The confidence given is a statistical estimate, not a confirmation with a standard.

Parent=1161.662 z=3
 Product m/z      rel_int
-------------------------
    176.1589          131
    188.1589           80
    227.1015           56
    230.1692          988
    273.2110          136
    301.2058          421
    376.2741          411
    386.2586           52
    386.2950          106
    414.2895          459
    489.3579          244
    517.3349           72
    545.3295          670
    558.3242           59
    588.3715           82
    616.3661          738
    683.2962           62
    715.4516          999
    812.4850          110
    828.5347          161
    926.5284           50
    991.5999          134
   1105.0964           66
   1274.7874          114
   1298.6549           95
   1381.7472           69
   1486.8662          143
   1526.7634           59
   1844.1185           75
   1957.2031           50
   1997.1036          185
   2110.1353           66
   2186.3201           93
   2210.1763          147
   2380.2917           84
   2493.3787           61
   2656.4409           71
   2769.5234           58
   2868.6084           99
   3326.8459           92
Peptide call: [+229.1629]-ALMAPVNEQDVEIK[+229.1629]PDGLIYLPEIK[+229.1629] 99%
Modifications: a TMT 6/10/11-plex tag on the N-terminus, a TMT 6/10/11-plex tag on K14 and a TMT 6/10/11-plex tag on K25; Molecular formula: C151[13C]12H267N32[15N]3O45S; Calculated mass: 3481.9715 Da; Protein: Uncharacterized protein (NEMVEDRAFT_v1g248027, A7SXZ9); Species: Nematostella vectensis; Order not fixed by the main ion series: P5-V6, E8-D10, V11-E12, P15-D16, G17-I19, P22-E23
Peak labels: 715.4516 = y4+, 230.1692 = intact tag, 616.3661 = b4+, 545.3295 = b3+, 414.2895 = b2+, 301.2058 = b1+, 376.2741 = y1+, 489.3579 = y2+, 1997.1036 = b14+, 828.5347 = y5+, 1486.8662 = y11+, 273.2110 = a1+, 991.5999 = y6+, 1274.7874 = y9+, 812.4850 = b6+, 386.2950 = a2+, 1298.6549 = b10+, 588.3715 = a4+, 1844.1185 = y12+, 517.3349 = a3+, 1105.0964 = b16++, 683.2962 = int PVNEQD, 1526.7634 = b12+, 227.1015 = int PE, 1957.2031 = y13+, 926.5284 = b7+

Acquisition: The specimen is from Nematostella vectensis. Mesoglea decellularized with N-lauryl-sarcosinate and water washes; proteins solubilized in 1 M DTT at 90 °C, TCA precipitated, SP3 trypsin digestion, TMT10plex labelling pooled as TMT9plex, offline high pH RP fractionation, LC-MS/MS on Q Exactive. Sample conditions: material: decellularized mesoglea (extracellular matrix). The peptides result from digestion with trypsin. The data come from Q Exactive.